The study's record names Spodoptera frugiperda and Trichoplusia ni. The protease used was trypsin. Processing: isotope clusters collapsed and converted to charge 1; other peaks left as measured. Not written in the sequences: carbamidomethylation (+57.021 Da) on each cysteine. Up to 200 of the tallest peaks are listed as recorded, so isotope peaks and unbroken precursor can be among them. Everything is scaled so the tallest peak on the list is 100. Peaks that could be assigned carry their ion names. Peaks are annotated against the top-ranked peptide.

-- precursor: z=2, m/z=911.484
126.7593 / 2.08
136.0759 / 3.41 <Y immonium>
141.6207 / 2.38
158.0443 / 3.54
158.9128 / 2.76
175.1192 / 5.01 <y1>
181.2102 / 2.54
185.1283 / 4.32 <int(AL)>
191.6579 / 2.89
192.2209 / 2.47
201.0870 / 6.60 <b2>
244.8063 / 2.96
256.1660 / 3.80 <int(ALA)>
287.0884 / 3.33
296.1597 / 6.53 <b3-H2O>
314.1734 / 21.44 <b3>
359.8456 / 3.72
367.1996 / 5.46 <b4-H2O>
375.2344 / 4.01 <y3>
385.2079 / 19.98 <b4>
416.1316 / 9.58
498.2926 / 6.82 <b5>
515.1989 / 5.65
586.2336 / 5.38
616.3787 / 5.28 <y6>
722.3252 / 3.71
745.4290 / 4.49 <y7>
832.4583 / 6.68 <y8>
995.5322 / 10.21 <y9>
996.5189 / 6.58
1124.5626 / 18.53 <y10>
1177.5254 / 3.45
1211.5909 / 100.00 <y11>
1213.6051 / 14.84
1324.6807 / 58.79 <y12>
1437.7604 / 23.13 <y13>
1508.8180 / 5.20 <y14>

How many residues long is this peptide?
Its length is 17 residues.

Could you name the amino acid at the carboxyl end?
Arginine [R].

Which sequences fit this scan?
- EALALISEYSEAGITVR - 0.99